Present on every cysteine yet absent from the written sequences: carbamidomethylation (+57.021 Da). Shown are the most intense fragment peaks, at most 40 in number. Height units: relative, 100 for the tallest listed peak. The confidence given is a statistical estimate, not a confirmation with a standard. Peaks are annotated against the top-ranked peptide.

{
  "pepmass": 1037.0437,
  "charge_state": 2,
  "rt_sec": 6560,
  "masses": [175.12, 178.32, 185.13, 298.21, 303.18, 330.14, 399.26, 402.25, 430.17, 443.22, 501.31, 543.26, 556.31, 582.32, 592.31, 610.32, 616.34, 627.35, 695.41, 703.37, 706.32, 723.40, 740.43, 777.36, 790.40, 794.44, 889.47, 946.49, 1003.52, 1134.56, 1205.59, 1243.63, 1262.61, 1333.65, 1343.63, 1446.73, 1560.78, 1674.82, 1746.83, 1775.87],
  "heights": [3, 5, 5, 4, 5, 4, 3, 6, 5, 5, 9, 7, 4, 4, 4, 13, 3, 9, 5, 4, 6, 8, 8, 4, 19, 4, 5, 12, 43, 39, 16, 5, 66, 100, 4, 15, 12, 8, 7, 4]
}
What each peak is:
175.12  y1
303.18  y2
402.25  y3
501.31  y4
616.34  y5
703.37  y6
790.40  y7
889.47  y8
946.49  y9
1003.52  y10
1134.56  y11
1205.59  y12
1262.61  y13
1333.65  y14
1446.73  y15
1560.78  y16
1674.82  y17
1775.87  y18
185.13  b2
298.21  b3
399.26  b4
627.35  b6
740.43  b7
610.32  b6-17
723.40  b7-17
794.44  b8-17
330.14  internal TNN
443.22  internal LTNN
First choice: ALLTNNIAGAMGGVSSDVVQR [near certain, 99%]
Elemental formula: C86H149N27O30S
Calculated mass: 2072.0684 Da
Share of listed intensity explained: 88%
Bond coverage: 19 of 20
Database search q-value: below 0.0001
Measured neutral mass: 2072.073 Da

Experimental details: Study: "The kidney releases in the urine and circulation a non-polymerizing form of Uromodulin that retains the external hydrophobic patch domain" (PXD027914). Proteins were digested with trypsin. Precursor fragmentation: HCD.